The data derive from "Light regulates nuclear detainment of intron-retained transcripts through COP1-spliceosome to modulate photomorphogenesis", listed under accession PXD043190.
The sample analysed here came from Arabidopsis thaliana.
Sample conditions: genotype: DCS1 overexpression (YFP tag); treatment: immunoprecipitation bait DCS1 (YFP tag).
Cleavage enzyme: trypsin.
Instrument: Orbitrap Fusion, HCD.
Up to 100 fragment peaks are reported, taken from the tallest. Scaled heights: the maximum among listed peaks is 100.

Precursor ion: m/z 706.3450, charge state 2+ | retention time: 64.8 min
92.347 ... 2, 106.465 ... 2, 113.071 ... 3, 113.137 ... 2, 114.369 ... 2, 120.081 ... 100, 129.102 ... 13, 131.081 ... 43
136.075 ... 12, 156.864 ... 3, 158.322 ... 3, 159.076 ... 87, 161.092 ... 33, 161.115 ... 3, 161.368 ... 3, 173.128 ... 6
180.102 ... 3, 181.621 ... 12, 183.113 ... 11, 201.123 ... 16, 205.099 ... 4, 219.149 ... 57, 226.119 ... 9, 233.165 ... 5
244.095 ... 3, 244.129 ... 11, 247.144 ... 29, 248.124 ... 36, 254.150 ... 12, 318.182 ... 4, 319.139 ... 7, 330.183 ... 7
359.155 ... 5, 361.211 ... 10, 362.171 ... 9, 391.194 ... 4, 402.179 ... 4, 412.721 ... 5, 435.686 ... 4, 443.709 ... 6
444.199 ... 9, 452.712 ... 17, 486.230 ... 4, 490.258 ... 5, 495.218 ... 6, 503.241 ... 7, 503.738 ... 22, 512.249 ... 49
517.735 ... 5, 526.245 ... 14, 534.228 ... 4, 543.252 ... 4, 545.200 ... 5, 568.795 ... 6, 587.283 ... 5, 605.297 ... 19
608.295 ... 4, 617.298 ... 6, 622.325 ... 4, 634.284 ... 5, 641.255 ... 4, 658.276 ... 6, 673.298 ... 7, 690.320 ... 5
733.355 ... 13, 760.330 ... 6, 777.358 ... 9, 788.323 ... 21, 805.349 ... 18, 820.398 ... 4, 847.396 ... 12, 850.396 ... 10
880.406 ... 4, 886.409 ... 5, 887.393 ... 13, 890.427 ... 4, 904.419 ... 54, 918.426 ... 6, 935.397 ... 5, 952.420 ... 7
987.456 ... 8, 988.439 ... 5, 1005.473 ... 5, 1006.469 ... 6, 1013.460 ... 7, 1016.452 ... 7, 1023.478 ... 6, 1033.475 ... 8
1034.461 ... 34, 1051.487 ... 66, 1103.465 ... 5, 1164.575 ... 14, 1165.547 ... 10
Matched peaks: 161.092 -> y2, 248.124 -> y3, 361.211 -> y4, 1165.547 -> y11, 247.144 -> b2, 362.171 -> b3, 605.297 -> b5, 733.355 -> b6, 847.396 -> b7, 904.419 -> b8, 452.712 -> b8++, 1051.487 -> b9, 526.245 -> b9++, 1164.575 -> b10, 587.283 -> b5-H2O, 886.409 -> b8-H2O, 887.393 -> b8-NH3, 443.709 -> b8-H2O++, 444.199 -> b8-NH3++, 1033.475 -> b9-H2O, 1034.461 -> b9-NH3, 517.735 -> b9-NH3++, 617.298 -> b11-H2O++, 219.149 -> a2, 131.081 -> internal SA-CO, 159.076 -> internal SA, 173.128 -> internal IS-CO, 183.113 -> internal IS-H2O, 201.123 -> internal IS, 205.099 -> internal GF, 244.095 -> internal DQ, 244.129 -> internal DK, 318.182 -> internal GFI, 319.139 -> internal NGF, 359.155 -> internal DKD, 486.230 -> internal KDQN, 120.081 -> F immonium
Matches:
1) VFDKDQNGFISAA: confident
Mods: none; Monoisotopic mass: 1410.6779 Da; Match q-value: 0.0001